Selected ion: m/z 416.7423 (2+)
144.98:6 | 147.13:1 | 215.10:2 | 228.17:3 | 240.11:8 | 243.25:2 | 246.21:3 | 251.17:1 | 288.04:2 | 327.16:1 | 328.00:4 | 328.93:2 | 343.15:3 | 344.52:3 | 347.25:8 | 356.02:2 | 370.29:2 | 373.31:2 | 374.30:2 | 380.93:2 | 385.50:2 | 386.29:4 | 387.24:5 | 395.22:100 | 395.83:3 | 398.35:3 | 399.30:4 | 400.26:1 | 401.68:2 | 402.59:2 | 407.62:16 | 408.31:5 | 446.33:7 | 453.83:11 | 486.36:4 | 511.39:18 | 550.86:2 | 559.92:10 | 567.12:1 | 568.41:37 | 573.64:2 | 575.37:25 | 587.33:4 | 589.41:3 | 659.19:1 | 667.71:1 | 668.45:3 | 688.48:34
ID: [Carbamyl]-TLEVTVK, probability 90%
Mods: carbamylation on the N-terminus
Formula: C36H65N9O13
Monoisotopic mass: 831.4702 Da
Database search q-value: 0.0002
Residues whose order the peaks leave open: none
Marked peaks:
144.98:6 = b1 | 147.13:1 = y1 | 215.10:2 = ? | 228.17:3 = y2-H2O | 240.11:8 = b2-H2O | 243.25:2 = ? | 246.21:3 = y2 | 251.17:1 = ? | 288.04:2 = ? | 327.16:1 = ? | 328.00:4 = ? | 328.93:2 = ? | 343.15:3 = ? | 344.52:3 = ? | 347.25:8 = y3 | 356.02:2 = ? | 370.29:2 = ? | 373.31:2 = ? | 374.30:2 = ? | 380.93:2 = ? | 385.50:2 = ? | 386.29:4 = ? | 387.24:5 = b3 | 395.22:100 = ? | 395.83:3 = ? | 398.35:3 = ? | 399.30:4 = ? | 400.26:1 = ? | 401.68:2 = ? | 402.59:2 = ? | 407.62:16 = precursor-H2O(2+) | 408.31:5 = ? | 446.33:7 = y4 | 453.83:11 = ? | 486.36:4 = b4 | 511.39:18 = ? | 550.86:2 = ? | 559.92:10 = ? | 567.12:1 = ? | 568.41:37 = ? | 573.64:2 = ? | 575.37:25 = y5 | 587.33:4 = b5 | 589.41:3 = ? | 659.19:1 = ? | 667.71:1 = ? | 668.45:3 = b6-H2O | 688.48:34 = y6

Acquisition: The sample derives from Bacillus subtilis subsp. subtilis str. 168. Sample conditions: strain: 168 trp+; material: cells; extract: Lys-C digest; method: LTQ Orbitrap Elite, CID. Precursor fragmentation: CID. Low-resolution MS/MS; allow 0.5 m/z on fragment masses.